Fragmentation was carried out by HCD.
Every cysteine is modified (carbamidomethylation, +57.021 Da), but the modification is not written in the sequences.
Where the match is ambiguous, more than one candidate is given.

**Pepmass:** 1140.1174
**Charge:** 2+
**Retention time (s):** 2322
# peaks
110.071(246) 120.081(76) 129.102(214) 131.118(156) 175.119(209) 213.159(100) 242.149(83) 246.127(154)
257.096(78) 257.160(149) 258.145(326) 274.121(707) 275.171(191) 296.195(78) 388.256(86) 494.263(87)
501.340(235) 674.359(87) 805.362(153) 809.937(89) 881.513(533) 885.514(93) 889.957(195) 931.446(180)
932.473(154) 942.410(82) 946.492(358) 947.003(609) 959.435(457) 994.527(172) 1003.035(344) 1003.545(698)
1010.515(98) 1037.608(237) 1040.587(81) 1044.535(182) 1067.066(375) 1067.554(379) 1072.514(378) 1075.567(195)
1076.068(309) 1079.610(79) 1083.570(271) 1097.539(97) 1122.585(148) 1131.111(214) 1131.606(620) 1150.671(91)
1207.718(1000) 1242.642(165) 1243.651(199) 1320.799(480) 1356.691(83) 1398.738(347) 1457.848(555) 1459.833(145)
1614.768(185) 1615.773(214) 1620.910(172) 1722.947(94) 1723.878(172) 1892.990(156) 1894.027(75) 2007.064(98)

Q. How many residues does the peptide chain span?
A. Its length is 20 residues.

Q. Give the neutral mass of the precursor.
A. Taking the proton mass 1.00728 off the m/z and then multiplying by 2 gives 2278.220 Da.

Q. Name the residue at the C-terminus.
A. Lysine, written K.

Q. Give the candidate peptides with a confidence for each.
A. ICLGNTYHLGLRPGPELIQK
Estimated confidence: confident, 99%

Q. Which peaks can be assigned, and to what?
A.
ion	m/z
H immonium	110.071
y1-H2O	129.102
IQ internal	242.149
a2	246.127
y2-H2O	257.160
y2-NH3	258.145
b2	274.121
y2	275.171
y3	388.256
PGPEL internal	494.263
y4	501.340
b7-NH3	805.362
y8	881.513
b16²⁺	889.957
a8	931.446
b8-NH3	942.410
b17²⁺	946.492
y17²⁺	947.003
b8	959.435
b18-NH3²⁺	994.527
b18²⁺	1003.035
y18²⁺	1003.545
y9	1037.608
b19²⁺	1067.066
b9	1072.514
y19²⁺	1083.570
parent-H2O²⁺	1131.111
parent-NH3²⁺	1131.606
y11	1207.718
b11	1242.642
b11 isotope	1243.651
y12	1320.799
b12	1398.738
y13	1457.848
y14	1620.910

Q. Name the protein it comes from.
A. Queuine tRNA-ribosyltransferase catalytic subunit 1 (QTRT1, Q9BXR0), residues 69 to 88.

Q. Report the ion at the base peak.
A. Peak m/z 1207.718 -> y11: the last 11 residues (GLRPGPELIQK), charge 1+.

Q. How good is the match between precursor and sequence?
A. Calculated m/z: 1140.1201; error: -2.4 ppm.

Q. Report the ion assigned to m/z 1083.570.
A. The annotation at m/z 1083.570 is y19²⁺, which stands for the last 19 residues (CLGNTYHLGLRPGPELIQK), charge 2+.